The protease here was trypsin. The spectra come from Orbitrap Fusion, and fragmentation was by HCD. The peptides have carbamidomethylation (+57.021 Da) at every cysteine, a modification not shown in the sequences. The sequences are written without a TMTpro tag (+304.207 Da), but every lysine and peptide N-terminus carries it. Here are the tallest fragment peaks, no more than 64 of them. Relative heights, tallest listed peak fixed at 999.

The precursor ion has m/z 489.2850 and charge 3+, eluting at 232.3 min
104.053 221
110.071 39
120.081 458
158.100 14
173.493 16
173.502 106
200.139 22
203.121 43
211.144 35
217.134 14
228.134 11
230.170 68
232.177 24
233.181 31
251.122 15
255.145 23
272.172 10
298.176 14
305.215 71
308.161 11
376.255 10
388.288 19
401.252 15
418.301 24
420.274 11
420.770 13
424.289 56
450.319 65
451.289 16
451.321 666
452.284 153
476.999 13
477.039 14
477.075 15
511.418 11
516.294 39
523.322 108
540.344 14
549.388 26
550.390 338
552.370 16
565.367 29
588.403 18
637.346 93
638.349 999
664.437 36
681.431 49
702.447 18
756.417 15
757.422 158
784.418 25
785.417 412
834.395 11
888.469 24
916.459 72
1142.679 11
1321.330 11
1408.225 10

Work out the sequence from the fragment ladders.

The precursor sits at m/z 489.2850 with charge 3+, so the neutral mass is 1464.833 Da.

Take water plus a proton (19.018) as the start and read the y series from the C-terminus:
y1 451.321: +432.303 = K(+304.21)
y2 550.390: +99.069 = V
y3 681.431: +131.041 = M
Taking the last y ion from MH+ leaves 784.41 = an open gap

From a start of one proton (1.007), the b ions read from the N-terminal end:
b1 452.284: +451.277 = F with the terminal +304.21
b2 523.322: +71.038 = A
b3 638.349: +115.027 = D
b4 785.417: +147.068 = F
b5 916.459: +131.042 = M
Last b ion to whole peptide (MH+, less water): 531.37 = a gap that may be K(+304.21) + V (this step gives no order)

Answer: the peptide is FADFMVK, with calculated mass 1464.830 Da.

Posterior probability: 99%
Annotated peaks: 638.35 [b3] | 451.32 [y1] | 120.08 [F immonium] | 785.42 [b4] | 550.39 [y2] | 104.05 [M immonium] | 757.42 [a4] | 452.28 [b1] | 523.32 [b2] | 916.46 [b5] | 305.22 [tag ion] | 424.29 [a1] | 681.43 [y3] | 888.47 [a5]